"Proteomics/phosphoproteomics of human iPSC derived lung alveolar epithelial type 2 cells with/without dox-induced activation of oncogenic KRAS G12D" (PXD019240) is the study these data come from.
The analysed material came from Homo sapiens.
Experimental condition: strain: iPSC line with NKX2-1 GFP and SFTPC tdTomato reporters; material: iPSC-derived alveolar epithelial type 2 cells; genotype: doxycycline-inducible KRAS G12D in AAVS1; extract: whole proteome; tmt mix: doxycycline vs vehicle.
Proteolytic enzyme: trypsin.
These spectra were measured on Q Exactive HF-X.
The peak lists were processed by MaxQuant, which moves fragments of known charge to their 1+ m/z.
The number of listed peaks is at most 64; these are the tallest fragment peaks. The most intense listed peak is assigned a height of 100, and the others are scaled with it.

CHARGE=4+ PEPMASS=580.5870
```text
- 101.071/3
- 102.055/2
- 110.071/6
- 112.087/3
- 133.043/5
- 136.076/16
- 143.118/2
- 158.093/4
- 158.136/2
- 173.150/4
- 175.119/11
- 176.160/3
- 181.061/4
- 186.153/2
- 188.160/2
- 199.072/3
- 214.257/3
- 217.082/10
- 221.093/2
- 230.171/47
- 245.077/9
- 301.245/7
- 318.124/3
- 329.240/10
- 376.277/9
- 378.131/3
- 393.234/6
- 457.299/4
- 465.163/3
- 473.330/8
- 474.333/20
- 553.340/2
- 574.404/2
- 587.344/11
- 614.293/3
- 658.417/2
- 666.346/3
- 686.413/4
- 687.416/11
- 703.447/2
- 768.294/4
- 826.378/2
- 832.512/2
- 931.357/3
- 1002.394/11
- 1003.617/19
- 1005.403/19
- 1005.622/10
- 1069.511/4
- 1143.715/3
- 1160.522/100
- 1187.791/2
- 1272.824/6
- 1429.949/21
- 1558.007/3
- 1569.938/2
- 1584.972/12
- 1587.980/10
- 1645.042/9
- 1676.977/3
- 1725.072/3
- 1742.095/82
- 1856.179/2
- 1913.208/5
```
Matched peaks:
m/z 376.277: y1 +K[TMT6plex]
m/z 1429.949: y6
m/z 1558.007: y7 +Q
m/z 1645.042: y8 +S
m/z 1742.095: y9 +P
m/z 245.077: b2 +DE
m/z 465.163: b4 +YG
m/z 1725.072: y9-NH3
m/z 217.082: a2
m/z 101.071: Imm-Q
m/z 102.055: Imm-E
m/z 136.076: Imm-Y
m/z 230.171: intact tag
Peptide candidates:
1) DEYGLPSQPK[TMT6plex]QNK[TMT6plex]K[TMT6plex] | 0.99
Modified residues: a TMT 6/10/11-plex tag on K10, a TMT 6/10/11-plex tag on K13 and a TMT 6/10/11-plex tag on K14
Molecular formula: C95[13C]12H174N23[15N]3O30
Theoretical neutral mass: 2318.3203 Da
Bond coverage: 7 of 13
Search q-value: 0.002
From protein: 5'-3' exoribonuclease 1 (XRN1, Q8IZH2)
Position in protein: 1392-1405
Taxon: Homo sapiens
Observed mass: 2318.319 Da
Order taken from the database: D1-E2, Y3-G4, P9-K13